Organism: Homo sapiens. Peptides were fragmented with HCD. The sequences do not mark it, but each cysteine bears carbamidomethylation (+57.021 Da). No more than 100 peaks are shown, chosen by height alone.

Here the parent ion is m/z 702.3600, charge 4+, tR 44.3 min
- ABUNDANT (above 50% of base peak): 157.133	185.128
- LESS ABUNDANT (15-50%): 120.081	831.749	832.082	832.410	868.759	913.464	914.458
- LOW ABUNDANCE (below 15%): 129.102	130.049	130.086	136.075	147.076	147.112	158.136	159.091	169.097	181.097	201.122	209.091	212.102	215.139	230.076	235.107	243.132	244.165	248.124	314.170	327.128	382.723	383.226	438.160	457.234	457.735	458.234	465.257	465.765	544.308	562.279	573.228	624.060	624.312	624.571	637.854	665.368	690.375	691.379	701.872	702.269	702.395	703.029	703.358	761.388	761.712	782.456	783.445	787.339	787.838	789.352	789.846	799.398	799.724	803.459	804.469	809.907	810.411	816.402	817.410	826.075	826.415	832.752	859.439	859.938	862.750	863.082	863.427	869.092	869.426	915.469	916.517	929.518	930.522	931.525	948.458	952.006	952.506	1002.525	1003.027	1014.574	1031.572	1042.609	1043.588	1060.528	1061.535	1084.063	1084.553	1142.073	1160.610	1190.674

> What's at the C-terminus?
The residue is glutamine (Q).

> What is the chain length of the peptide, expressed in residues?
25 amino acid residues.

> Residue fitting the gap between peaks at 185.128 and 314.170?
A difference of 129.042 is observed; it matches glutamate (E), residue mass 129.043.

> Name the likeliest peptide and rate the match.
* AIEPNDYTGKVSEEIEDIIKKGETQ - probable

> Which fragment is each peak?
- y1, 147.076
- y2, 248.124
- y5, 562.279
- y6, 690.375
- y7, 803.459
- y9, 1031.572
- y10, 1160.610
- y14 2+, 809.907
- y15 2+, 859.439
- y17 2+, 952.006
- y18 2+, 1002.525
- y19 2+, 1084.063
- y20 3+, 761.388
- y21 3+, 799.398
- y22 3+, 831.749
- y22 4+, 624.060
- b2, 185.128
- b3, 314.170
- y1-NH3, 130.049
- a2, 157.133
- internal PN, 212.102
- internal IE-CO, 215.139
- internal ND, 230.076
- internal IE, 243.132
- internal PND, 327.128
- Imm-Y, 136.075
- a2 isotope, 158.136
- y22 4+ isotope, 624.312
- y6 isotope, 691.379
- y14 2+ isotope, 810.411
- y22 3+ isotope, 832.082
- y22 3+ 2nd isotope, 832.410
- y22 3+ 3rd isotope, 832.752
- y15 2+ isotope, 859.938
- y17 2+ isotope, 952.506
- y18 2+ isotope, 1003.027